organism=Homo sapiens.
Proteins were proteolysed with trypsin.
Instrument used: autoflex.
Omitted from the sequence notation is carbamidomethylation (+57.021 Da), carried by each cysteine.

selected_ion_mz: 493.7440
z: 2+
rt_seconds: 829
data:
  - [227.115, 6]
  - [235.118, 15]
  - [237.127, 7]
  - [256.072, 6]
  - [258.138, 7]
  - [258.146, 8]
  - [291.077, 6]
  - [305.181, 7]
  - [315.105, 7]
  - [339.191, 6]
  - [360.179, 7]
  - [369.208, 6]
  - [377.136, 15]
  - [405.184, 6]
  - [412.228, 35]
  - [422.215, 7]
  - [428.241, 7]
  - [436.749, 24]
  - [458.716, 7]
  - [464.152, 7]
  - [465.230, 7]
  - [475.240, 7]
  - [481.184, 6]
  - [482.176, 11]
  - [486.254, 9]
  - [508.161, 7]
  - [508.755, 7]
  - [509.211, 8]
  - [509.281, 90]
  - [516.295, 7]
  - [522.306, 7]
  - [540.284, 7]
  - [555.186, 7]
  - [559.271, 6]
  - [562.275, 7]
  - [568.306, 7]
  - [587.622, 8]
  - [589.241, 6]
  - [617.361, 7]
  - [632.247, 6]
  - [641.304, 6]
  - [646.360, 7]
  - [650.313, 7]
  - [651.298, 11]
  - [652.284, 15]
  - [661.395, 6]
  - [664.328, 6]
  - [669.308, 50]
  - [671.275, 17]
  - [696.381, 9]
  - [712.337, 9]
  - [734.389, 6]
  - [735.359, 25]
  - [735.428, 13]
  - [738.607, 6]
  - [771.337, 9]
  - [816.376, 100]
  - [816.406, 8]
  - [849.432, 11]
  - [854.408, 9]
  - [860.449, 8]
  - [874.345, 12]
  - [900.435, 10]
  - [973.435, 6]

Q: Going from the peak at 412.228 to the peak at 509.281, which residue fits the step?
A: The peaks are 97.053 apart, matching proline (P) with residue mass 97.053.

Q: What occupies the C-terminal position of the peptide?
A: The residue is lysine (K).

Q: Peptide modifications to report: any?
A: Negative.

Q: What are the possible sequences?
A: GLFCPHQK
How sure: confident, 99%

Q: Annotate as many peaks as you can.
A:
m/z 258.15: y2-NH3
m/z 412.23: y3
m/z 465.23: y7 2+
m/z 509.28: y4
m/z 652.28: y5-NH3
m/z 669.31: y5
m/z 816.38: y6

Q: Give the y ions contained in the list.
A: y3, y4, y5, y6 and y7.

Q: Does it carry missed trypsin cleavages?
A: Missed cleavages: none.

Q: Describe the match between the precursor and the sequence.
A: Expected m/z 493.7475; deviation -7.0 ppm.